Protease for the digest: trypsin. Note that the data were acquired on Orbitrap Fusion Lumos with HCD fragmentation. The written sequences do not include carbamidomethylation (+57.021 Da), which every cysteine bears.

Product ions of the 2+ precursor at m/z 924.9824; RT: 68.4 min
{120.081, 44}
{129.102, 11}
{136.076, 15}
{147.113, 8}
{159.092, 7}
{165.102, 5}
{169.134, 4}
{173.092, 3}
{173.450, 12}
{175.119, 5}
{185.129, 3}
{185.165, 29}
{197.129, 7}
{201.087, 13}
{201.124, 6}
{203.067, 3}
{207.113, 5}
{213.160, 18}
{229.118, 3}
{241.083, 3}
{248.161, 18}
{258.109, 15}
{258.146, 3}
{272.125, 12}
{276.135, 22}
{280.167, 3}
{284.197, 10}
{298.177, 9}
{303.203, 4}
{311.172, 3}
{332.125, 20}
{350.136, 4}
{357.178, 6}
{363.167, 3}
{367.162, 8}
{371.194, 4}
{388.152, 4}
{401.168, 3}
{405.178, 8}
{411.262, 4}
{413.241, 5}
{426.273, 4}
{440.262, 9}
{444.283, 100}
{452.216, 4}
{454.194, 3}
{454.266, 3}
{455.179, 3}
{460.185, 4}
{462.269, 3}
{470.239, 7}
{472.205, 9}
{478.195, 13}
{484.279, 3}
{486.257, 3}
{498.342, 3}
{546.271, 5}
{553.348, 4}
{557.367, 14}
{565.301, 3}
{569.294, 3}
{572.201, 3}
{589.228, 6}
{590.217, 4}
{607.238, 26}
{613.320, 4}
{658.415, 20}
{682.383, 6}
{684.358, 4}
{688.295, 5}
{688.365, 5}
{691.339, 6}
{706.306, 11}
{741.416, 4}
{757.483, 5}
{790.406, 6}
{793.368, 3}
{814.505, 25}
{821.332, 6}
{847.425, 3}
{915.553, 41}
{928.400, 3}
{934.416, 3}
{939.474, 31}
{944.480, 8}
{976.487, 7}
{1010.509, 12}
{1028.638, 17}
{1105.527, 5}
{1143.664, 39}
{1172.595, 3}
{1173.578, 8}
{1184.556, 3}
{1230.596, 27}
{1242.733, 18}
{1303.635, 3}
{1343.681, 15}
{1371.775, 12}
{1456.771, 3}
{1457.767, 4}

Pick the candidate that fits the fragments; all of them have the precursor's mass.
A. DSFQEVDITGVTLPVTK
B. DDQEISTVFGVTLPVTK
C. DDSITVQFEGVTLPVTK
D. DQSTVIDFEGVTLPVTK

Candidate A: DSFQEVDITGVTLPVTK. The number of matched b and y ions is 19 for A, 7 for B, 7 for C and 7 for D.

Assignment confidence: 0.99
Interpreted peaks:
m/z 444.28: y4
m/z 120.08: Imm-F
m/z 915.55: y9
m/z 1143.66: y11
m/z 607.24: b5
m/z 814.51: y8
m/z 276.14: FQ internal
m/z 658.42: y6
m/z 332.13: b3-H2O
m/z 248.16: y2
m/z 1242.73: y12
m/z 1028.64: y10
m/z 258.11: QE internal
m/z 557.37: y5
m/z 478.20: b4
m/z 1371.78: y13
m/z 129.10: y1-H2O
m/z 706.31: b6
m/z 472.21: QEVD internal
m/z 298.18: PVT internal
m/z 405.18: FQE internal
m/z 147.11: y1
m/z 197.13: PV internal
m/z 357.18: QEV internal
m/z 201.12: VT internal
m/z 589.23: b5-H2O
m/z 821.33: b7
m/z 688.30: b6-H2O
m/z 757.48: y7
m/z 426.27: y4-H2O
m/z 350.14: b3
m/z 169.13: PV-CO internal
m/z 460.19: b4-H2O
m/z 411.26: VTLP internal
m/z 741.42: y14-H2O(2+)
m/z 934.42: b8
m/z 203.07: b2
m/z 363.17: SFQ internal
m/z 280.17: PVT-H2O internal
m/z 229.12: EV internal
m/z 258.15: TGV internal
Probably co-isolated: VIAEAEAYNGPSLIIGYAPCELHGVK (3+, m/z 924.47): b2 213.16, b3 284.20, y3 303.20, b4 413.24, y4 440.26, b5 484.28, y5 553.35, b6 613.32, b7 684.36, b8 847.43, y8 939.47, y9 1010.51, y10 1173.58, y11 1230.60, y12 1343.68, y13 1456.77